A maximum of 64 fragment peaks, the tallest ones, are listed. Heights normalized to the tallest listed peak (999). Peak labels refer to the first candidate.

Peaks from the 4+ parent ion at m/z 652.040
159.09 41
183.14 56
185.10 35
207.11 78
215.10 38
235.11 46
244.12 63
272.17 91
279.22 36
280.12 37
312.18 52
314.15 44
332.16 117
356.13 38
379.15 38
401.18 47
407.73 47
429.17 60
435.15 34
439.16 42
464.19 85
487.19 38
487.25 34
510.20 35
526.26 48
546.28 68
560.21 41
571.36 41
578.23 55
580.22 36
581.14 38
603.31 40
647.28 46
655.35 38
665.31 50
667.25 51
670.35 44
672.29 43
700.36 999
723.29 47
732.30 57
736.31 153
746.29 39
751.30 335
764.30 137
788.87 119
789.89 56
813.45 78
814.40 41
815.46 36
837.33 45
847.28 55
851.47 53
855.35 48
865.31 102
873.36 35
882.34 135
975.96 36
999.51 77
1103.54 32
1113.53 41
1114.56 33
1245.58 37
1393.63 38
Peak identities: 312.18: y2 +HR, 546.28: y4 +PH, 603.31: y5 +G, 700.36: y6 +P, 813.45: y7 +I, 999.51: y8 +W, 1114.56: y9 +D, 1245.58: y10 +M, 788.87: y13^2+ +PSF, 526.26: y13^3+, 751.30: b6, 882.34: b7 +M, 975.96: y16-H2O^2+, 865.31: b7-NH3, 332.16: internal FPS, 510.20: internal TYNM, 578.23: internal PSFMD, 580.22: internal FMDW, 764.30: internal PSFMDW, 159.09: imm(W)
Possible sequences:
#1 WGETYNMFPSFMDWIPGPHHR, 0.99
Modifications: none
Chemical formula: C122H161N31O30S2
Calculated monoisotopic mass: 2604.1467 Da
Intensity explained: 54%
Bonds covered: 11 of 20
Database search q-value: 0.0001
From protein: unspecific monooxygenase (Cyp2t1, E9PSZ7)
Residues: 227-247
Neutral mass: 2604.131 Da
Order taken from the database: W1-N6, P9-F11, P18-H19, H20-R21

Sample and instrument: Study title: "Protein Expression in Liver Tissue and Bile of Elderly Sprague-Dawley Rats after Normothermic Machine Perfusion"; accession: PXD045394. Organism: Rattus norvegicus. Enzyme used for proteolysis: trypsin. Run on impact II.